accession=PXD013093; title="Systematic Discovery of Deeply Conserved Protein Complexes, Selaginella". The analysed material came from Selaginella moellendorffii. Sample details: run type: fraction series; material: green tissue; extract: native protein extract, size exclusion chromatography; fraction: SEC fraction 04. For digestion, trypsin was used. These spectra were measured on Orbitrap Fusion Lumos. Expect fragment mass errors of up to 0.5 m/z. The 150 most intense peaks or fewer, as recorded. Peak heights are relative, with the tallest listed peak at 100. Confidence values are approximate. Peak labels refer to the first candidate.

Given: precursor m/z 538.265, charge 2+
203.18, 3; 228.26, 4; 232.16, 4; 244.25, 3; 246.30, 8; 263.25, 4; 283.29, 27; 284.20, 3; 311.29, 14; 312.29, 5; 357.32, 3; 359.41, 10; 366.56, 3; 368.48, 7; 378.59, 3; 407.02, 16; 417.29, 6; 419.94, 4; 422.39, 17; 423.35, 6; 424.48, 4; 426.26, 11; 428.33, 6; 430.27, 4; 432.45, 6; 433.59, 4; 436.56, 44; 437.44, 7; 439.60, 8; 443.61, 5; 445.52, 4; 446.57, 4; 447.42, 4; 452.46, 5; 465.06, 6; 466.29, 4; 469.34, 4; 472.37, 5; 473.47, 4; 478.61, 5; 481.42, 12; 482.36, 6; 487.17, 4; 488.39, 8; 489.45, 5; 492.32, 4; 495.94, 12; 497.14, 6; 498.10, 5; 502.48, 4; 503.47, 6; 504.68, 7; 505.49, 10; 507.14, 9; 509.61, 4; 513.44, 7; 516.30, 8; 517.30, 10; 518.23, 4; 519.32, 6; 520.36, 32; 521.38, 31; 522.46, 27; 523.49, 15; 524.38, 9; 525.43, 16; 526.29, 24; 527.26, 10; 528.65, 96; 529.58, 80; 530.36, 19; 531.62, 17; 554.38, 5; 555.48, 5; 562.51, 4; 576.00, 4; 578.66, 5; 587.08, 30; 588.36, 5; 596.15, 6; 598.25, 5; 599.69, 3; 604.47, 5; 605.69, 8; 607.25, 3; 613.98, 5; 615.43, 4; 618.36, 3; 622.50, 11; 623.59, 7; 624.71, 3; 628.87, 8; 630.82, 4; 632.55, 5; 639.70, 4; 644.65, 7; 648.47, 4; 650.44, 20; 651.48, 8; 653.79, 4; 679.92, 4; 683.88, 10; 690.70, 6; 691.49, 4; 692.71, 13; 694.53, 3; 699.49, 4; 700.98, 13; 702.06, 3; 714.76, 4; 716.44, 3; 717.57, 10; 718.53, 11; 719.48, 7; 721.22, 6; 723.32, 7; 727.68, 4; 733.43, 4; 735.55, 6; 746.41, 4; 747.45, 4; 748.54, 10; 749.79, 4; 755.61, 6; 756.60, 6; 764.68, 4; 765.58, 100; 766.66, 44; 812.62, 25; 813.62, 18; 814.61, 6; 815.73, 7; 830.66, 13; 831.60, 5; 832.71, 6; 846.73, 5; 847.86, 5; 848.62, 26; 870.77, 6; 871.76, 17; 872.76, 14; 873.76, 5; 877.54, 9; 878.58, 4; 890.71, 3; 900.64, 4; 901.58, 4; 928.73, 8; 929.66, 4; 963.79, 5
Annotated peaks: 246.30 y2, 359.41 y3, 650.44 y5, 765.58 y6, 311.29 b2, 426.26 b3, 554.38 b4, 717.57 b5, 830.66 b6, 505.49 y4-NH3, 748.54 y6-NH3, 812.62 b6-H2O, 283.29 a2, 651.48 y5 M+1, 766.66 y6 M+1, 831.60 b6 M+1
Best candidate: FYDQYIAR
Assignment confidence: 99%
Chemical formula: C51H70N12O14
Explained intensity: 21%
Backbone bonds with an ion: 5 of 7
Measured neutral mass: 1074.515 Da
Order not fixed by the main ion series: F1-Y2, A7-R8